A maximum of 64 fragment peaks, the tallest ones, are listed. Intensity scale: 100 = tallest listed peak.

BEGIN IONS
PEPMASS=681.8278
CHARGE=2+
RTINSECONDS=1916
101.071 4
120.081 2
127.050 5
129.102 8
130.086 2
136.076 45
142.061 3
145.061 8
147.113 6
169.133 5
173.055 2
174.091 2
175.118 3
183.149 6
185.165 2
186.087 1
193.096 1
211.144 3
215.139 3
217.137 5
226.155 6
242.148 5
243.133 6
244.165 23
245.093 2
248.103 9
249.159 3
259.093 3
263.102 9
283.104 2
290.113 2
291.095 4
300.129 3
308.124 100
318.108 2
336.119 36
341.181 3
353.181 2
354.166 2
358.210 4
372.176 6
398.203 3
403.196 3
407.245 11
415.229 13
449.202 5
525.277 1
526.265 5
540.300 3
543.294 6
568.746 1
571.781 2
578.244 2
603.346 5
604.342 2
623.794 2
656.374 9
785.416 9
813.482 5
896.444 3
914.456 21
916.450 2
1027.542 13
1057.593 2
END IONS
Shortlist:
#1 (+57.02)-DYIEELQGNPK (80%)
#2 D(+57.02)YIEELQGNPK (5%)
The fragments leave the site open.
Fragment ions (first sequence):
- 308.124: a2
- 136.076: imm Y
- 336.119: b2
- 244.165: y2
- 914.456: y8
- 415.229: y4
- 1027.542: y9
- 656.374: y6
- 785.416: y7
- 129.102: y1-H2O
- 145.061: a1
- 372.176: internal IEE
- 243.133: internal IE
- 147.113: y1
- 543.294: y5
- 226.155: y2-H2O
- 449.202: b3
- 526.265: y5-NH3
- 242.148: internal LQ
- 101.071: imm Q
- 358.210: y3
- 896.444: y8-H2O
- 215.139: internal IE-CO
- 259.093: internal EE
- 398.203: y4-NH3
- 341.181: y3-NH3
- 300.129: internal QGN
- 578.244: b4
- 130.086: y1-NH3
- 354.166: internal IEE-H2O
- 173.055: b1
- 318.108: b2-H2O
- 186.087: internal QG

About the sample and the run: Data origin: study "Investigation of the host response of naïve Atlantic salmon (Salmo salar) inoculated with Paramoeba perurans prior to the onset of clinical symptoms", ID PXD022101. The sample material stems from Salmo salar. The sample: material: blood serum. Proteolysis was carried out with trypsin. The peptide ions were fragmented by HCD; the mass spectrometer was Q Exactive.